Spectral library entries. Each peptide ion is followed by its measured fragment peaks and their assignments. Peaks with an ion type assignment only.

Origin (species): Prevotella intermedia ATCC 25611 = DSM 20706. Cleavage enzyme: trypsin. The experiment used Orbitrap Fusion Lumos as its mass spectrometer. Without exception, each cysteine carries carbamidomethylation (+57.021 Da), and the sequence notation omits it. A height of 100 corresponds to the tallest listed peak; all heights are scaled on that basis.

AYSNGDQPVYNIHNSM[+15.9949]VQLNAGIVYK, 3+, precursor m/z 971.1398
110.071	15	immonium H
129.102	30	y1-H2O
130.086	11	y1-NH3
136.075	100	immonium Y
147.113	31	y1
169.133	11	internal-PV-CO
172.072	6	internal-NG
186.087	9	internal-NA
197.128	17	internal-PV
202.082	18	internal-SN
207.113	88	a2
228.135	8	internal-NI
235.108	41	b2
235.144	6	internal-VY-CO
242.150	7	internal-QL
243.109	8	internal-NAG
244.092	6	internal-DQ
251.103	6	internal-YS
251.150	5	internal-IH
259.104	11	internal-SNG
263.139	7	internal-VY
278.114	8	internal-YN
287.099	10	internal-NGD
292.166	9	y2-H2O
299.172	5	internal-LNA
301.115	5	internal-GDQ
304.128	16	b3-H2O
310.176	57	y2
322.140	12	b3
356.193	14	internal-QLN
360.192	11	internal-PVY
365.193	5	internal-NIH
374.131	23	internal-SNGD
409.245	37	y3
474.236	24	internal-PVYN
476.178	5	b5-NH3
522.328	8	y4
579.351	14	y5
587.320	9	internal-PVYNI
590.223	7	b6-H2O
591.207	7	b6-NH3
608.237	8	b6
650.389	17	y6
724.380	13	internal-PVYNIH
763.409	5	y14-CH4SO 2+
764.430	22	y7
786.898	7	y14-NH3 2+
795.408	14	y14 2+
877.515	17	y8
990.513	9	y17 2+
991.006	14	y17 2+ 13C
1005.575	15	y9
1056.568	17	y19-CH4SO 2+
1057.069	25	y19-CH4SO 2+ 13C
1080.062	5	y19-NH3 2+
1080.558	9	y19-NH3 2+ 13C
1088.567	30	y19 2+
1104.642	11	y10
1144.086	8	y20-NH3 2+
1238.616	7	y22 2+
1274.715	13	y12-CH4SO
1338.709	9	y12
1388.754	12	y13-CH4SO
1452.754	11	y13
1525.813	12	y14-CH4SO
1589.813	13	y14
Estimated probability: 99%